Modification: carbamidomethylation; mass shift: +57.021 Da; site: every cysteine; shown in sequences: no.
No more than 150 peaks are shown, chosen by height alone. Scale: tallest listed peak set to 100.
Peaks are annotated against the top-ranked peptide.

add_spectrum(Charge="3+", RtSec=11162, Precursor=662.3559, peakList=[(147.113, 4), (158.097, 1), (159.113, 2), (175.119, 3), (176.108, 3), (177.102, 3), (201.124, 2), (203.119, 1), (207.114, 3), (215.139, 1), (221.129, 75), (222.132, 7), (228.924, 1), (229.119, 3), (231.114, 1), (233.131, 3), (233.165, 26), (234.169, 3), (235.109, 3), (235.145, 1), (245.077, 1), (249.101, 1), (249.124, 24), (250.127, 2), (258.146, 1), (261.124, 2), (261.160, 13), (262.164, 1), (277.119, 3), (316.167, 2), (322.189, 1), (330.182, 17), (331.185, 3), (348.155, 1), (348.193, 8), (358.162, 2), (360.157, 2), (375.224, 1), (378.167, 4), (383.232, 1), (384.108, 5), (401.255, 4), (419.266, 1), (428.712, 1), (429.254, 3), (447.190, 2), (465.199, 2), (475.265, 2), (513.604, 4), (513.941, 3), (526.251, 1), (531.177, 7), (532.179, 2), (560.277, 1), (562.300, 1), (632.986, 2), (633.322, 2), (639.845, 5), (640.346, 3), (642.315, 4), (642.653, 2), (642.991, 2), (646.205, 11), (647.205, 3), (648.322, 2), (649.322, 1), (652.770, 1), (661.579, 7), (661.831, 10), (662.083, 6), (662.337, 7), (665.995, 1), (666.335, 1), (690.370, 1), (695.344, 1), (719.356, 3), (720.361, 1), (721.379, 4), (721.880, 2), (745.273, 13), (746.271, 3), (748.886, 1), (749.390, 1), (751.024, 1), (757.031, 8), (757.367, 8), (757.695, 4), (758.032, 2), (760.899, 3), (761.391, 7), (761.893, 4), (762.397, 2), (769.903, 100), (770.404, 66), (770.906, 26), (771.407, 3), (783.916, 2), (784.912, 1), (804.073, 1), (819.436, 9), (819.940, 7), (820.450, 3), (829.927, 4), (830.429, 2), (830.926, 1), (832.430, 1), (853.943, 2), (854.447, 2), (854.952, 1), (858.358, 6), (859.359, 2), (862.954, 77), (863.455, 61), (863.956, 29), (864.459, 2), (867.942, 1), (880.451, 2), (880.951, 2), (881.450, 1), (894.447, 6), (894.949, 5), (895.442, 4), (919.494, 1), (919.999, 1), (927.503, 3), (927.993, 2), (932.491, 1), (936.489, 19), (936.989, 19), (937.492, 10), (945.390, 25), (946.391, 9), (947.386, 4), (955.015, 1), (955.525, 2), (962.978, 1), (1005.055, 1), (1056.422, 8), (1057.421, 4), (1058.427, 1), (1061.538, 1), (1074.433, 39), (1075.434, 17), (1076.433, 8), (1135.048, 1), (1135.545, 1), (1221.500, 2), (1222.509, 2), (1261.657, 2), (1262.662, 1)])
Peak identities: 175.119 is y1, 201.124 is int(SL), 207.114 is int(FS-CO), 233.131 is int(PY-CO), 233.165 is a2, 234.169 is a2 isotope, 235.109 is int(FS), 261.124 is int(PY), 261.160 is b2, 262.164 is b2 isotope, 322.189 is y2, 330.182 is b3-H2O, 331.185 is b3-H2O isotope, 348.155 is int(PYS), 348.193 is b3, 429.254 is b4-H2O, 475.265 is y7++, 639.845 is y10++, 640.346 is y10++ isotope, 690.370 is y5-NH3, 721.379 is y11++, 721.880 is y11++ isotope, 760.899 is y12-H2O++, 761.391 is y12-NH3++, 761.893 is y12-NH3++ isotope, 762.397 is y12-NH3++ 2nd isotope, 769.903 is y12++, 770.404 is y12++ isotope, 770.906 is y12++ 2nd isotope, 771.407 is y12++ 3rd isotope, 819.436 is y13++, 819.940 is y13++ isotope, 853.943 is y14-H2O++, 854.447 is y14-NH3++, 854.952 is y14-NH3++ isotope, 862.954 is y14++, 863.455 is y14++ isotope, 863.956 is y14++ 2nd isotope, 864.459 is y14++ 3rd isotope, 932.491 is y7-NH3, 936.489 is y15++, 936.989 is y15++ isotope, 937.492 is y15++ 2nd isotope, 1061.538 is y8-NH3, 1261.657 is y10-NH3, 1262.662 is y10-NH3 isotope
Peptide candidates:
* IFSVPYSLEELQTRFR (firm, 99%)
Molecular formula: C92H141N23O26
Intensity explained: 55%
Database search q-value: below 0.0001
Protein: UDP-glucuronosyltransferase (Ugt1a6b, K9J7B2)
Species: Mus musculus

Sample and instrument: The biological material was derived from Mus musculus. Proteolysis was carried out with trypsin. How were the spectra acquired? On Q Exactive, using HCD.